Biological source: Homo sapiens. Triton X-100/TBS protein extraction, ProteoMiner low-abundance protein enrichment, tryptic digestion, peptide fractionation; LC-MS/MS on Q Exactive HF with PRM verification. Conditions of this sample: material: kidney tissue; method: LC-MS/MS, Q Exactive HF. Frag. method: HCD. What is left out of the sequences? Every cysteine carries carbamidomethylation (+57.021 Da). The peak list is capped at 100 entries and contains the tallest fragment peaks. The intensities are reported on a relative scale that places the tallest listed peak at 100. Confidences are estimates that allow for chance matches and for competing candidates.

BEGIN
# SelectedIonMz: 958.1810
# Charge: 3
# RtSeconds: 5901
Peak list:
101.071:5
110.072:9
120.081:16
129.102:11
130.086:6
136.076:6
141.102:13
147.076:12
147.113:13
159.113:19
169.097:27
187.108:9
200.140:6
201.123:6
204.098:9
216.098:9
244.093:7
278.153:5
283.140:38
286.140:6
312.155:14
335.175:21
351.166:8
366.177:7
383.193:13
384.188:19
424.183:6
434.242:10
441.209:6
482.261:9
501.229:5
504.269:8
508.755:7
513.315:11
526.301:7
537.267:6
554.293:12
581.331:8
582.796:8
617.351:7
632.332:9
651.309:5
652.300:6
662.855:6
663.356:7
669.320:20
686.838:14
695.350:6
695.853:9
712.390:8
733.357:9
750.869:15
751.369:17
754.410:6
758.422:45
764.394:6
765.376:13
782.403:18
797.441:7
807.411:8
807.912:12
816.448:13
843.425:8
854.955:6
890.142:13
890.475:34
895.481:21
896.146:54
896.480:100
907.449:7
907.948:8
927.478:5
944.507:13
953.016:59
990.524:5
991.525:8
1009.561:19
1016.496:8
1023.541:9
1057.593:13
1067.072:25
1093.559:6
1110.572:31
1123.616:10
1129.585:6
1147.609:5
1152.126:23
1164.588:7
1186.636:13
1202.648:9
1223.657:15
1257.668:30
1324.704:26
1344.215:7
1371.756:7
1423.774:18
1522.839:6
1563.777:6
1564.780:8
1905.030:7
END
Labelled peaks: 101.071 = imm. Q | 110.072 = imm. H | 129.102 = y1-18 | 130.086 = y1-17 | 147.113 = y1 | 159.113 = a2 | 169.097 = b2-18 | 187.108 = b2 | 278.153 = y2 | 283.140 = int PAN | 286.140 = int GLD | 312.155 = int PVD | 335.175 = y3 | 383.193 = int PVDA | 384.188 = int PANT | 434.242 = y4 | 441.209 = int PANTG | 482.261 = int PVDAV | 554.293 = int PANTGL | 581.331 = int PVDAVV | 662.855 = y12^2 | 663.356 = y12^2 13C | 712.390 = y13^2 | 758.422 = y7 | 797.441 = y15^2 | 854.955 = y16^2 | 895.481 = y8 | 896.146 = y26^3 | 896.480 = y26^3 13C | 944.507 = y18-17^2 | 953.016 = y18^2 | 1009.561 = y19^2 | 1023.541 = y9 | 1067.072 = y20^2 | 1110.572 = y10 | 1123.616 = y21^2 | 1147.609 = b12-17 | 1152.126 = y22^2 | 1202.648 = y23^2 | 1223.657 = y11 | 1324.704 = y12 | 1423.774 = y13 | 1522.839 = y14 | 1905.030 = y18
Best candidate: SVPANTGLDLPVDAVVTLSQHPNIVGMK
ID confidence: 0.99
Could also be: none
Mods: none
Elemental formula: C126H210N34O40S
Precursor mass error: +1.6 ppm
Explained intensity: 59%
Backbone bonds with an ion: 21 of 27
Protein match: 4-hydroxy-2-oxoglutarate aldolase, mitochondrial (HOGA1, Q86XE5)
Residues: 169-196
Taxon: Homo sapiens
Order not shown by the fragments: S1-V2, P3-N5, P11-V12, P22-I24